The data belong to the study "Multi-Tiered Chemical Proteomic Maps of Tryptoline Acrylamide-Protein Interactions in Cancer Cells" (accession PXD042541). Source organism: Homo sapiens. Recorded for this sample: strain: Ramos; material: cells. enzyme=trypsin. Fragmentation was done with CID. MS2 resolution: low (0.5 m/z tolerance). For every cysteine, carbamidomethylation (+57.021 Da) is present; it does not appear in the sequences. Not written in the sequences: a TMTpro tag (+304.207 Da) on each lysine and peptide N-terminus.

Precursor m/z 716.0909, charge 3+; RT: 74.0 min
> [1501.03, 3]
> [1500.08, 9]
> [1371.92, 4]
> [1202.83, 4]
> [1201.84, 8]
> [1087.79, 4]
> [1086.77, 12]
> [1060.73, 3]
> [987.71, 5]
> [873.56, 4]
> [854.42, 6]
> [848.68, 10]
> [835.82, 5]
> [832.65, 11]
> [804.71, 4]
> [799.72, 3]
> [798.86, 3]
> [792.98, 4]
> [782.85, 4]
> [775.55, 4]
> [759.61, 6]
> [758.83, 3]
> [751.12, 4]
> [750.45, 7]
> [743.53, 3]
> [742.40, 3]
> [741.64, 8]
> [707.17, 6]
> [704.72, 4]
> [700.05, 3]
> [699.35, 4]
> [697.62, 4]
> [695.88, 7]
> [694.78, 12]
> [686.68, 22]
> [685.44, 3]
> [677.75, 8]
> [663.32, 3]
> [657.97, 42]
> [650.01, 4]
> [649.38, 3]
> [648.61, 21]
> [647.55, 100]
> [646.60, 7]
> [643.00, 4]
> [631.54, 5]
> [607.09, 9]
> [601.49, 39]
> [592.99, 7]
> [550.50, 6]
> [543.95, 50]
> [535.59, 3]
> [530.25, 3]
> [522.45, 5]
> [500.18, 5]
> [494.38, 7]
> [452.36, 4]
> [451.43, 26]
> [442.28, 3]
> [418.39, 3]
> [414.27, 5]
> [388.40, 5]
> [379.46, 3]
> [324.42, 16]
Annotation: {"y1+ +K": 451.43, "y2+ +V": 550.50, "y3+ +P": 647.55, "y3++": 324.42, "y4+ +Q": 775.55, "y4++": 388.40, "y5+ +G": 832.65, "y7+ +DL": 1060.73, "y10++ +NNV": 694.78, "b1+ +I": 418.39, "b3+ +NV": 631.54, "b4+ +Q": 759.61, "b5+ +N": 873.56, "b6+ +N": 987.71, "b7+ +V": 1086.77, "b7++": 543.95, "b8+ +D": 1201.84, "b8++": 601.49, "b9++ +L": 657.97, "b10+ +G": 1371.92, "b10++": 686.68, "b11+ +Q": 1500.08, "b13++ +PV": 848.68, "y1+ 13C": 452.36, "y3+ 13C": 648.61, "b7+ 13C": 1087.79, "b8+ 13C": 1202.83, "b11+ 13C": 1501.03}
Assignment: INVQNNVDLGQPVK (very strong)
Molecular formula: C82[13C]14H162N22[15N]4O28 | Precursor mass error: +4.9 ppm | Share of listed intensity explained: 72% | Bonds covered: 12 of 13 | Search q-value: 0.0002 | Protein match: Nucleolus and neural progenitor protein (NEPRO, Q6NW34) | Location: 285-298 | Protein's organism: Homo sapiens | Measured neutral mass: 2145.251 Da | Residues whose order the peaks leave open: N2-V3